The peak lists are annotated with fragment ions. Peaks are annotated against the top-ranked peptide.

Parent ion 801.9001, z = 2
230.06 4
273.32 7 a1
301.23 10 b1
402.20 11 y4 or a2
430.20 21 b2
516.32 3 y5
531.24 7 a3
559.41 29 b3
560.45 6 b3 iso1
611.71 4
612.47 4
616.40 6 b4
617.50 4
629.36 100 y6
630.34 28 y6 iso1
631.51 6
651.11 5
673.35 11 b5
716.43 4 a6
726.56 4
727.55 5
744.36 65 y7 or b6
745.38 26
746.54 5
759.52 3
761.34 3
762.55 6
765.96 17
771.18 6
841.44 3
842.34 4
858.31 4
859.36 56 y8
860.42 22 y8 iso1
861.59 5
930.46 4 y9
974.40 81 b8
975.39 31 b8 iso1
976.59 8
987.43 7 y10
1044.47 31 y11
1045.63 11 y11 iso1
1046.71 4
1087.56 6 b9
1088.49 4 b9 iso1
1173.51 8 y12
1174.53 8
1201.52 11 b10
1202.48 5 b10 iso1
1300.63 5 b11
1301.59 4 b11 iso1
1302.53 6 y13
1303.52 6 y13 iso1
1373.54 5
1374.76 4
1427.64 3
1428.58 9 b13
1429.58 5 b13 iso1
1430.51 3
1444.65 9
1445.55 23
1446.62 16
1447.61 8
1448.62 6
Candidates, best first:
1. (tmt)-AEEGGADDLNVGAR (99%)
Modified residues: a TMT 6/10/11-plex tag on the N-terminus | Elemental formula: C62[13C]4H108N19[15N]O26 | Calculated monoisotopic mass: 1601.7848 Da | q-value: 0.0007 | Species: Pelagomonas calceolata | Measured neutral mass: 1601.786 Da

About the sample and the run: The sample originates from Pelagomonas calceolata. Recorded for this sample: strain: CCMP1756; material: cells; medium: Aquil synthetic seawater; mixed conditions: iron replete, deplete and resupply at high and low light, day and night, plus pooled reference; fraction: 3. Proteolysis: trypsin. Setup: LTQ Orbitrap Velos, CID. MS2 resolution: low (0.5 m/z tolerance).